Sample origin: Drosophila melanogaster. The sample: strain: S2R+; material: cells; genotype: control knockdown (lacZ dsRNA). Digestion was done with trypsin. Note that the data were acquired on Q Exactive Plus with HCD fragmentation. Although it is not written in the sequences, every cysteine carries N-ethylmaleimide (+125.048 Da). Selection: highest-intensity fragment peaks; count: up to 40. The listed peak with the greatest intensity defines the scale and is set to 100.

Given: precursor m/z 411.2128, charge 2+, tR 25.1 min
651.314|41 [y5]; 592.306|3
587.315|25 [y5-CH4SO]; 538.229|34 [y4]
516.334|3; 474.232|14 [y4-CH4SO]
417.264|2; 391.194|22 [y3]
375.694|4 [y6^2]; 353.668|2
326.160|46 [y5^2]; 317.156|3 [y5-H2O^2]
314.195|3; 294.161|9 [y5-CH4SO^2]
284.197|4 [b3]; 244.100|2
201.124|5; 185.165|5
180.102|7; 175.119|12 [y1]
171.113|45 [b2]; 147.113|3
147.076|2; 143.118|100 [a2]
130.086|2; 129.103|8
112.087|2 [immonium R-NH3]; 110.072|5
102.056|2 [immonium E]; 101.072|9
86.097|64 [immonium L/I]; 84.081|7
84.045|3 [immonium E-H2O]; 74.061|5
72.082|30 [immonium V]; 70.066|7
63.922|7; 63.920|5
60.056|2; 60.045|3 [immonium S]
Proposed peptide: AVIM(ox)SER - 0.99
Chemical formula: C33H60N10O12S
Error: -0.3 ppm
Intensity explained: 83%
Bonds covered: 5 of 6
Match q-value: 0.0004
Taxon: Drosophila melanogaster
Order taken from the database: S5-E6